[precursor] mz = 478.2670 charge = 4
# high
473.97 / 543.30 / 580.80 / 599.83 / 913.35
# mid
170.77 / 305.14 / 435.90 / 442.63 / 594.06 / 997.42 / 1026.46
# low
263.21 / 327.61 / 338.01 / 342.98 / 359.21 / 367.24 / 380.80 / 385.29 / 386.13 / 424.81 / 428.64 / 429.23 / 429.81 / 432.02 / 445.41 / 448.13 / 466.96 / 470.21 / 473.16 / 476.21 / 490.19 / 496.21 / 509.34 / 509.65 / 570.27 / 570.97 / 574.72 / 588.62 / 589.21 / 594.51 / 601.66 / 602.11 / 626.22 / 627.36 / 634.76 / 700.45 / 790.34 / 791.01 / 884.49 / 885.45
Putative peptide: LGLTKEELLPQGHYIAK [confident]
Chemical formula: C88H144N22O25
Cleavages seen: 8 of 16
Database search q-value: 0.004
Source protein: Formate--tetrahydrofolate ligase (fhs, K0NKT5)
Precursor neutral mass: 1909.039 Da
Peak annotations: 170.77 b(2), 305.14 y(8)+++, 342.98 y(9)+++, 386.13 b(7)++, 442.63 b(8)++, 473.97 precursor-H2O++++, 476.21 y(4)-H2O, 490.19 b(9)-H2O++, 509.34 y(13)+++, 543.30 y(14)+++, 570.27 y(10)++, 580.80 y(15)+++, 599.83 y(16)+++, 634.76 y(11)++, 884.49 b(8), 885.45 b(8) M+1, 913.35 y(8), 997.42 b(9), 1026.46 y(9)

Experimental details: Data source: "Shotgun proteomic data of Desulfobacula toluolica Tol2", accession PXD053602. The material is from Desulfobacula toluolica Tol2. The sample: strain: Tol2; material: cells. The proteins underwent trypsin digestion. Data acquired on Bruker Daltonics amaZon series. MS2 resolution: low (0.5 m/z tolerance).